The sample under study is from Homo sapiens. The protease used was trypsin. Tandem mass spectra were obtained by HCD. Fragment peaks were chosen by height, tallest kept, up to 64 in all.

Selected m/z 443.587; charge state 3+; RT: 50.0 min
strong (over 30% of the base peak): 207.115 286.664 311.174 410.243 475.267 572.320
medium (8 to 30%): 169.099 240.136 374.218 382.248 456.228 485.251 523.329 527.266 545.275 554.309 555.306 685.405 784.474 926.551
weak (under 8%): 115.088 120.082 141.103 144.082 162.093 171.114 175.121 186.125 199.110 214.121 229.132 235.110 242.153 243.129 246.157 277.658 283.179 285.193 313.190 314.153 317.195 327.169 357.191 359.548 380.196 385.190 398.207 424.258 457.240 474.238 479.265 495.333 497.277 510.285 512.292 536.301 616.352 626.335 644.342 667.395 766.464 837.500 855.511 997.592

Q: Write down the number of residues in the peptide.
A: 14 residues in total.

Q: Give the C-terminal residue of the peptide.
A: R, arginine.

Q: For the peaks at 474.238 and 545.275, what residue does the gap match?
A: Peak-to-peak difference 71.037; matches alanine (A), residue mass 71.037.

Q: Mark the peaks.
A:
175.121: y1+
246.157: y2+
317.195: y3+
374.218: y4+
475.267: y5+
572.320: y6+
286.664: y6++
685.405: y7+
784.474: y8+
855.511: y9+
926.551: y10+
997.592: y11+
235.110: b2+
474.238: b5+
545.275: b6+
644.342: b7+
229.132: y2-NH3+
357.191: y4-NH3+
554.309: y6-H2O+
277.658: y6-H2O++
667.395: y7-H2O+
766.464: y8-H2O+
837.500: y9-H2O+
314.153: b3-H2O+
385.190: b4-H2O+
456.228: b5-H2O+
527.266: b6-H2O+
626.335: b7-H2O+
207.115: a2+
616.352: a7+
141.103: int. PA-CO
169.099: int. PA
171.114: int. AV
199.110: int. PT
214.121: int. AAA
240.136: int. PAA
242.153: int. AAV
311.174: int. PAAA
313.190: int. AAAV
327.169: int. PTGA
398.207: int. PTGAA
410.243: int. PAAAV
523.329: int. PAAAVL
120.082: F immonium

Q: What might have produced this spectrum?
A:
* SFPAAAVLPTGAAR [0.99]

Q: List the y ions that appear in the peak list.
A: y1, y2, y3, y4, y5, y6, y7, y8, y9, y10 and y11.

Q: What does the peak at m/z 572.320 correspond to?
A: You are looking at y6+ at m/z 572.320, which corresponds to the last 6 residues (PTGAAR), charge 1+.

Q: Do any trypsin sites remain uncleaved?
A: It has none.